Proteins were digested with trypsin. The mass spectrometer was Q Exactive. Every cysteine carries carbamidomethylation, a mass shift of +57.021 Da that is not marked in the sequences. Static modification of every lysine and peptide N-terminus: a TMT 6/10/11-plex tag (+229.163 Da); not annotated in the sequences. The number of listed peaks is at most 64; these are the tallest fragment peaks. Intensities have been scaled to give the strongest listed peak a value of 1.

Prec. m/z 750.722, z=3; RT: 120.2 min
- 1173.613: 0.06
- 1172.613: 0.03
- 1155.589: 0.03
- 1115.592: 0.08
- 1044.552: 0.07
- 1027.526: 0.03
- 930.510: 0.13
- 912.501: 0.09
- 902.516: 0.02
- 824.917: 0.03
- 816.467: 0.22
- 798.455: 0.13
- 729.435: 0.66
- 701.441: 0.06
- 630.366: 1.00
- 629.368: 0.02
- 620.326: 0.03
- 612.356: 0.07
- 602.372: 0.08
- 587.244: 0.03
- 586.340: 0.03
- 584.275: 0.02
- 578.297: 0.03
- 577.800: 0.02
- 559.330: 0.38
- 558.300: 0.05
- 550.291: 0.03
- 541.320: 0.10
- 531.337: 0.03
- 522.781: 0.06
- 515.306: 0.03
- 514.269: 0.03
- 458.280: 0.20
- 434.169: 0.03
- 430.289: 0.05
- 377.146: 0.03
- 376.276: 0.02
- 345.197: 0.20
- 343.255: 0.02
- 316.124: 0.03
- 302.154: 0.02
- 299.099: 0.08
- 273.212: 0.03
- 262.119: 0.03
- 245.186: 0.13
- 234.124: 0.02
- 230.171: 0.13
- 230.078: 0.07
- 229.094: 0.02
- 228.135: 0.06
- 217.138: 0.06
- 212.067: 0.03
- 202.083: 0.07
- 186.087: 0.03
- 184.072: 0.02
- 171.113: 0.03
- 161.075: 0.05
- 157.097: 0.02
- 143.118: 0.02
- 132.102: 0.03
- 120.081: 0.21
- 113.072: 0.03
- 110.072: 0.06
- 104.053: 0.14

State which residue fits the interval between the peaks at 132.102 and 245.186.
The two peaks differ by 113.084; this matches leucine or isoleucine (L/I), residue mass 113.084.

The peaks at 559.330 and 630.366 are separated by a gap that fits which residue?
For a gap of 71.036, the match is alanine (A), with residue mass 71.037.

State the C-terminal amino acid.
Leucine or isoleucine [L/I].

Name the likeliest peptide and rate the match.
DITAVSNNAGVDNFGLGMLL
Match confidence: very high, 99%

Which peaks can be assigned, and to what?
630.37 = b4, 729.44 = b5, 559.33 = b3, 816.47 = b6, 120.08 = imm F, 345.20 = b1, 458.28 = b2, 104.05 = imm M, 230.17 = cleaved tag, 798.46 = b6-H2O, 930.51 = b7, 245.19 = y2, 541.32 = b3-H2O, 912.50 = b7-H2O, 602.37 = a4, 1115.59 = b9, 202.08 = internal-SN, 1044.55 = b8, 612.36 = b4-H2O, 230.08 = internal-DN, 701.44 = a5, 228.14 = internal-AGV, 430.29 = a2, 1172.61 = b10, 262.12 = internal-NF, 132.10 = y1, 1027.53 = b8-NH3, 434.17 = internal-DNFG, 1155.59 = b10-NH3, 531.34 = a3, 377.15 = internal-DNF, 171.11 = internal-AV, 316.12 = internal-SNN, 186.09 = internal-NA, 143.12 = internal-AV-CO, 229.09 = internal-NN, 157.10 = internal-GV, 184.07 = internal-SN-H2O, 302.15 = internal-LGM, 234.12 = internal-NF-CO, 902.52 = a7

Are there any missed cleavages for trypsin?
There are none.

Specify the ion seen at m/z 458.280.
The identity of the m/z 458.280 peak is b2: the first 2 residues (DI), charge 1+.

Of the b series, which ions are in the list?
b1, b2, b3, b4, b5, b6, b7, b8, b9 and b10.

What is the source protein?
Succinyl-CoA:3-ketoacid-coenzyme A transferase (oxct1b, Q08CC2), residues 92 to 111.